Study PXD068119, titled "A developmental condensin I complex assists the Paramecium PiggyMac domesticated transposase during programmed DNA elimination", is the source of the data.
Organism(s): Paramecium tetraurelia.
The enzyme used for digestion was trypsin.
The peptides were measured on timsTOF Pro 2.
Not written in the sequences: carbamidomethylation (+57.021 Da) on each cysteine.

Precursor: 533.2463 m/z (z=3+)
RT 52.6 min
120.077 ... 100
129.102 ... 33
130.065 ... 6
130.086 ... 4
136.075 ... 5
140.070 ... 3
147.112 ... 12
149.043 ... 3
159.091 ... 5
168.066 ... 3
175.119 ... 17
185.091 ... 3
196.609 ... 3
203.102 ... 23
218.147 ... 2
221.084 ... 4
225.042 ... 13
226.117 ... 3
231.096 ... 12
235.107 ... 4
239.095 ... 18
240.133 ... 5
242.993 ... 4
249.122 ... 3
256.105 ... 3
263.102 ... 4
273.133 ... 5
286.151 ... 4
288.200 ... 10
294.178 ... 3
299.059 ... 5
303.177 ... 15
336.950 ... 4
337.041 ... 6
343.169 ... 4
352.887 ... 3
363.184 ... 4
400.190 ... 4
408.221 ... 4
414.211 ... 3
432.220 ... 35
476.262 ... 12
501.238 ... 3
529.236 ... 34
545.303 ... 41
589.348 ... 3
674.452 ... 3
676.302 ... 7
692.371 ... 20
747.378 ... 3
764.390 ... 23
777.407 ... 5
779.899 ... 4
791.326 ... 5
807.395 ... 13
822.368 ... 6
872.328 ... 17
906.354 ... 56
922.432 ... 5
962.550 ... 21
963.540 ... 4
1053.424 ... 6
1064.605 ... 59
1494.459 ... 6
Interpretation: RADGEFDDFLEQR
How sure: 99%
Mods: none
Chemical formula: C68H100N20O25
Precursor mass error: +0.1 ppm
Matched intensity: 36%
Cleavages seen: 10 of 12
Measured neutral mass: 1596.717 Da
Order not fixed by the main ion series: R1-D3
Ions assigned: 175.119 y1, 303.177 y2, 432.220 y3, 545.303 y4, 692.371 y5, 807.395 y6, 922.432 y7, 343.169 b3, 400.190 b4, 529.236 b5, 676.302 b6, 791.326 b7, 906.354 b8, 1053.424 b9, 286.151 y2-NH3, 414.211 y3-H2O, 501.238 a5